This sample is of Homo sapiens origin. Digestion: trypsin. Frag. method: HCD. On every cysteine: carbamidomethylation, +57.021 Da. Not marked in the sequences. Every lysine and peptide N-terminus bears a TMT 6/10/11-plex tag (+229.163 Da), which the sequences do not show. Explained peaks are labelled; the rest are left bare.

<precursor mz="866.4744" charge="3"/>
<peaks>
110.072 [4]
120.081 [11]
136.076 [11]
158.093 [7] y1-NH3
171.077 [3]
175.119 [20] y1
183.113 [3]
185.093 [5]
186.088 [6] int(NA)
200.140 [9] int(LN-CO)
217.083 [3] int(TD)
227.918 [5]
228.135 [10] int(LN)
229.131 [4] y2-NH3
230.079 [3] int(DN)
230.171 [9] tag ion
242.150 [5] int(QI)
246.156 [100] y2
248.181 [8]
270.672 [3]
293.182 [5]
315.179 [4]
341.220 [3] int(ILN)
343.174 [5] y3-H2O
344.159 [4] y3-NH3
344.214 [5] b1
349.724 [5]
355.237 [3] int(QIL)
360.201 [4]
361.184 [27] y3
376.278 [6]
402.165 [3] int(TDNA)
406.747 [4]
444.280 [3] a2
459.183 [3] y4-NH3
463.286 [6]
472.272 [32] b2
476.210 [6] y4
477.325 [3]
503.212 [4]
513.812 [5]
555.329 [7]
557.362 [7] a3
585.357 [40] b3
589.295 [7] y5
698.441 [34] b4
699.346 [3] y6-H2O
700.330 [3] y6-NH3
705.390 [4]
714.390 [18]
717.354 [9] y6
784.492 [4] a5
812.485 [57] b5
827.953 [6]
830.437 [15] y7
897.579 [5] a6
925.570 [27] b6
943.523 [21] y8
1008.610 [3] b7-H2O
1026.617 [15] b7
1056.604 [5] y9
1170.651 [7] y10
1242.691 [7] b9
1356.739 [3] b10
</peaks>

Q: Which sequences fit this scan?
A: NQILNLTTDNANILLQIDN(+0.98)AR (high)

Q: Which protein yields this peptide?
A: Keratin, type I cytoskeletal 10 (KRT10, P13645), residues 208 to 228.